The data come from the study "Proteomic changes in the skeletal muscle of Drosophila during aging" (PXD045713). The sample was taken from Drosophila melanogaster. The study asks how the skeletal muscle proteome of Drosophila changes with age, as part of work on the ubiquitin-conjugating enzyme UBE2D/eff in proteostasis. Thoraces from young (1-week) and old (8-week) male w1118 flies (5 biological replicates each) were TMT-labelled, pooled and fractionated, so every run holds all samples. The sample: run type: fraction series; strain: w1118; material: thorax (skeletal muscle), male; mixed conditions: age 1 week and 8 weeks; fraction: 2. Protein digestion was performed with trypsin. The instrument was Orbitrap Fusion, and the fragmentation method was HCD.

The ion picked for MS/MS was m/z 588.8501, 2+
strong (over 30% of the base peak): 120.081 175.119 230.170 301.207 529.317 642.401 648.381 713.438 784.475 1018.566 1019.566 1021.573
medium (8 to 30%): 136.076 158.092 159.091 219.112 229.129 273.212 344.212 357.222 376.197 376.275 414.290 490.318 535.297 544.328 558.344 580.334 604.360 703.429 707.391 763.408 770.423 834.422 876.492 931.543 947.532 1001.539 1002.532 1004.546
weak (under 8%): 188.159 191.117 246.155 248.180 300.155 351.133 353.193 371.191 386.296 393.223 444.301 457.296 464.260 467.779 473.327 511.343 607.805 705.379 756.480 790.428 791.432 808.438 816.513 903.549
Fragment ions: 175.12 y1 +R, 246.16 y2 +A, 393.22 y3 +F, 464.26 y4 +A, 535.30 y5 +A, 648.38 y6 +I, 763.41 y7 +D, 876.49 y8 +I, 301.21 b1 +[+229.1629]-A, 414.29 b2 +I, 529.32 b3 +D, 642.40 b4 +I, 713.44 b5 +A, 784.48 b6 +A, 931.54 b7 +F, 158.09 y1-NH3, 229.13 y2-NH3, 376.20 y3-NH3, 273.21 a1, 386.30 a2, 756.48 a6, 903.55 a7, 580.33 precursor-NH3^2, 191.12 internal-AF-CO, 219.11 internal-AF, 300.16 internal-DIA, 371.19 internal-DIAA, 120.08 F immonium, 230.17 intact tag
Top candidate: [+229.1629]-AIDIAAFAR - secure
PTMs: a TMT 6/10/11-plex tag on the N-terminus | Theoretical neutral mass: 1175.6865 Da | Precursor mass error: -0.8 ppm | Cleavages seen: 8 of 8 | Precursor neutral mass: 1175.686 Da | Order not fixed by the main ion series: none
Further peaks fit a co-eluting peptide: [+229.1629]-TLNM[+15.9949]EIIVNNK[+229.1629] [z=3] - 376.28 y1, 444.30 b2, 490.32 y2, 558.34 b3, 604.36 y3, 703.43 y4, 705.38 b4, 816.51 y5, 834.42 b5